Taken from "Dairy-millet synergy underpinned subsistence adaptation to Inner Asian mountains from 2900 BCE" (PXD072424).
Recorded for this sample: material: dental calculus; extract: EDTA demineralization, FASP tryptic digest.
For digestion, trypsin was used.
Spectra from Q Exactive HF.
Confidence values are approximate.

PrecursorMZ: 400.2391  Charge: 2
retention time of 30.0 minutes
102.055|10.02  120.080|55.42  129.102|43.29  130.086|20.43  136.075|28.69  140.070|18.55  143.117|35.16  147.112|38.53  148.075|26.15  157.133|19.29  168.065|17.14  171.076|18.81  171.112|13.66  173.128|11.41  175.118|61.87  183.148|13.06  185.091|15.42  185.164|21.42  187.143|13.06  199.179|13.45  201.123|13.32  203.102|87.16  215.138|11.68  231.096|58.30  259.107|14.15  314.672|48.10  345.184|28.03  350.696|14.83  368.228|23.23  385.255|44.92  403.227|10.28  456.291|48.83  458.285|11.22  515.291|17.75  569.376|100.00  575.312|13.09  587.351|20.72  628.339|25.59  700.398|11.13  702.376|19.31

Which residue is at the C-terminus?
Arginine (R).

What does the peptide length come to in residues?
It has 7 residues.

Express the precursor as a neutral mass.
Neutral mass: 798.464 Da; formula: (m/z − 1.00728) × 2.

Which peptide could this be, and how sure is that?
TELAPLR, confident

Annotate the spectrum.
  175.118 y1+
  385.255 y3+
  456.291 y4+
  569.376 y5+
  231.096 b2+
  368.228 y3-NH3+
  203.102 a2+
  102.055 E immonium

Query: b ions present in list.
b2.

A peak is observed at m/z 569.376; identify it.
Peak m/z 569.376 -> y5+: the last 5 residues (LAPLR), charge 1+.

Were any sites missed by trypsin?
None present.

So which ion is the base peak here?
The signal at m/z 569.376 corresponds to y5+, namely the last 5 residues (LAPLR), charge 1+.